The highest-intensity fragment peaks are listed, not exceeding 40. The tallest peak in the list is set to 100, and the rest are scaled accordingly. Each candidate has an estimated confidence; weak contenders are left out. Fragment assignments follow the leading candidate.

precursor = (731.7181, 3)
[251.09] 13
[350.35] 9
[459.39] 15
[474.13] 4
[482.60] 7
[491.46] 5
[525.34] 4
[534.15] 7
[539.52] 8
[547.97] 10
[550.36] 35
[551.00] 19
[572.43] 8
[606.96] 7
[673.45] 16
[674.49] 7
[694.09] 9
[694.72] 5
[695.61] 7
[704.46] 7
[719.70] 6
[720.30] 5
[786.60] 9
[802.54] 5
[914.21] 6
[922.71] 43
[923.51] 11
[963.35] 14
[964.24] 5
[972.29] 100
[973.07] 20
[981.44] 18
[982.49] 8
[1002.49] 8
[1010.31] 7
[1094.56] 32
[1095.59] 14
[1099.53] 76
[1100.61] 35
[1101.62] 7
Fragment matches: 459.39 y3 +FHR, 572.43 y4 +I, 673.45 y5 +T, 1002.49 y8 +SEI, 1099.53 y9 +P, 550.36 y9^2+, 606.96 y10^2+ +I, 922.71 y17^2+, 972.29 y18^2+ +V, 694.09 y19^3+ +H, 251.09 b2 +IH, 350.35 b3 +V, 981.44 b10, 491.46 b10^2+, 1094.56 b11 +I, 547.97 b11^2+, 704.46 b14^2+ +PSE, 1010.31 b19^2+, 695.61 b14-H2O^2+, 802.54 b16-H2O^2+, 786.60 y6 or y14^2+, 674.49 y5 iso1, 982.49 b10 iso1, 1095.59 b11 iso1, 1100.61 y9 iso1
Proposed peptide: IHVGNTSASNIPSEITIFHR - firm, 99%
Chemical formula: C96H153N29O30
Calculated monoisotopic mass: 2192.1338 Da
Precursor mass error: -0.6 ppm
Explained intensity: 79%
Cleavages seen: 11 of 19
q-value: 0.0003
Order not shown by the fragments: G4-N10, S13-E14, F18-H19

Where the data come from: Sample from Oryza sativa. Peptides were generated by digestion with trypsin. Spectrometer: LTQ Orbitrap. Fragment tolerance: 0.5 m/z.